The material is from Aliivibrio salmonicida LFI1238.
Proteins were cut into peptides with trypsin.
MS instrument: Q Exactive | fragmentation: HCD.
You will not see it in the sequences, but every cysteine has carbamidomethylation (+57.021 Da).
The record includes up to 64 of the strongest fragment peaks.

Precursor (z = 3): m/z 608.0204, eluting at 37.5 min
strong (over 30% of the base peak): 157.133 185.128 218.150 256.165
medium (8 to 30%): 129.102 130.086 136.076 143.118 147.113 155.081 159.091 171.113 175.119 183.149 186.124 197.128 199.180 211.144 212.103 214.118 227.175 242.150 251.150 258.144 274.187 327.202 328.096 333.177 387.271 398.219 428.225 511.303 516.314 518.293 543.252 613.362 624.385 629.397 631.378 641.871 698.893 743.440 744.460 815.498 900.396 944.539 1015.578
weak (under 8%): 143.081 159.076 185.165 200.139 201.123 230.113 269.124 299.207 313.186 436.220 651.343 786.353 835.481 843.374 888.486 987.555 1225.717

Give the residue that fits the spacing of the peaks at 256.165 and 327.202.
Gap: 71.037 | Match: alanine (A) | Residue mass: 71.037

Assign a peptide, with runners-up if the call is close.
AIAAVNGPIAEALIGKDAK
Chance of being right: 99%

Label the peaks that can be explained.
y1-H2O: 129.102
y1-NH3: 130.086
int(AA): 143.081
int(AV-CO): 143.118
y1: 147.113
int(GP): 155.081
a2: 157.133
int(AV): 171.113
int(PI-CO): 183.149
b2: 185.128
int(GK): 186.124
int(LI-CO): 199.180
y2-H2O: 200.139
y2-NH3: 201.123
int(PI): 211.144
int(VN): 214.118
y2: 218.150
int(LI): 227.175
int(AAV): 242.150
b3: 256.165
int(NGP): 269.124
a4: 299.207
b4: 327.202
y3: 333.177
y5: 518.293
y12^2: 613.362
y6: 631.378
y13^2: 641.871
y14^2: 698.893
y7: 744.460
y8: 815.498
y9: 944.539
y10: 1015.578
y12: 1225.717

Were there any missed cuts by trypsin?
1 found, after K16.

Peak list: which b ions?
b2, b3 and b4.

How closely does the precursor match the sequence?
m/z (calc) = 608.0193; error = +1.8 ppm.